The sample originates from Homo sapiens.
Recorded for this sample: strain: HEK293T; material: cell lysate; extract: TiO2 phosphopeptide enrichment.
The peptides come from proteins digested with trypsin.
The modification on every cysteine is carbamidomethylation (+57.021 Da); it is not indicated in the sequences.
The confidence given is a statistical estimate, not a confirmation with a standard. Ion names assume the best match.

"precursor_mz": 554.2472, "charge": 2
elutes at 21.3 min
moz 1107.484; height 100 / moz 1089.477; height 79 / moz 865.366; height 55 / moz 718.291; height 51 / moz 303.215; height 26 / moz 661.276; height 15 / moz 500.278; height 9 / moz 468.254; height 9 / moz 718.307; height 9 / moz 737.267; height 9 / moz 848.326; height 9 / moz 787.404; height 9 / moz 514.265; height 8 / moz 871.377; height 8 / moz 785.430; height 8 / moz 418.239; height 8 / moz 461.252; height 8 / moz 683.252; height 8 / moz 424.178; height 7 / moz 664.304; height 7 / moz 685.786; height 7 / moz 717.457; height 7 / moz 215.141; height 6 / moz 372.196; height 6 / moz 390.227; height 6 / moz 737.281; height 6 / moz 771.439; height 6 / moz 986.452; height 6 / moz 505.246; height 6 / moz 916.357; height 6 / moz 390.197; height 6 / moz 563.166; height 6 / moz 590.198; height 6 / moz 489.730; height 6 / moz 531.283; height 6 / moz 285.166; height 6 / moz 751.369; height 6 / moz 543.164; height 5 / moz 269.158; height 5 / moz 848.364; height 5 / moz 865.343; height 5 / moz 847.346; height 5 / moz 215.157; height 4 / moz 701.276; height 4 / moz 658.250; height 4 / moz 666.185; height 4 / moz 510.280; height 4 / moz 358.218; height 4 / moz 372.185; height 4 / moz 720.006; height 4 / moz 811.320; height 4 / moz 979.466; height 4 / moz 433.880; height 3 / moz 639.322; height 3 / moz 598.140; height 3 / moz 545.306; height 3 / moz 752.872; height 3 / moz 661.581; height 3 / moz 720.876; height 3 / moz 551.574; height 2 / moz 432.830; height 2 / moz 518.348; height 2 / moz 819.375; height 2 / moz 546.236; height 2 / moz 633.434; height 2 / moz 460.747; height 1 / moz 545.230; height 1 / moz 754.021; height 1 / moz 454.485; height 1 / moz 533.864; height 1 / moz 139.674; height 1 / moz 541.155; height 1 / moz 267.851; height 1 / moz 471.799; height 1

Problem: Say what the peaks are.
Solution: y2 = 303.215 | y3 = 418.239 | y4 = 661.276 | y5 = 718.291 | y6 = 865.366 | y7++ = 489.730 | b3 = 390.197 | y5-NH3 = 701.276 | y6-H2O = 847.346 | y6-NH3 = 848.326 | y6-H2O++ = 424.178 | b3-H2O = 372.196 | a2 = 215.141 | precursor = 1107.484

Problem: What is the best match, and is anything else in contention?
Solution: EIFGY(+79.97)DRK (99%)